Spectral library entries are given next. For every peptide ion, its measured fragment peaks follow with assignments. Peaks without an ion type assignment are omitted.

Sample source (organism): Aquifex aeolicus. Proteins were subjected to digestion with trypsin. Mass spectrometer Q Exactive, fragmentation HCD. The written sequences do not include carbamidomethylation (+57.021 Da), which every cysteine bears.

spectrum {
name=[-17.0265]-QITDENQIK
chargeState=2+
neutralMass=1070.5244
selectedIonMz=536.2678
197.129   0.785 = a2+
225.123   0.208 = b2+
260.197   0.305 = y2+
308.159   0.134 = b3-H2O+
326.171   0.386 = b3+
423.186   0.127 = b4-H2O+
487.179   0.124 = int(DENQ)
502.299   0.437 = y4+
613.333   0.161 = y5-H2O+
631.342   0.616 = y5+
729.348   0.126 = y6-NH3+
746.368   1.000 = y6+
847.416   0.304 = y7+
}
Certainty: 99%

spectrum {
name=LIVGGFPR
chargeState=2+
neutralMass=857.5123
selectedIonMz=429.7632
157.097   0.012 = int(VG)
175.119   0.098 = y1+
185.165   0.041 = int(IV-CO)
199.180   0.626 = a2+
213.159   0.017 = int(IV)
227.175   0.249 = b2+
255.145   0.138 = y2-NH3+
272.172   0.049 = y2+
316.678   0.013 = y6++
419.240   0.014 = y3+
476.262   0.063 = y4+
533.283   0.468 = y5+
615.327   0.014 = y6-NH3+
632.351   1.000 = y6+
745.438   0.056 = y7+
}
Certainty: 99%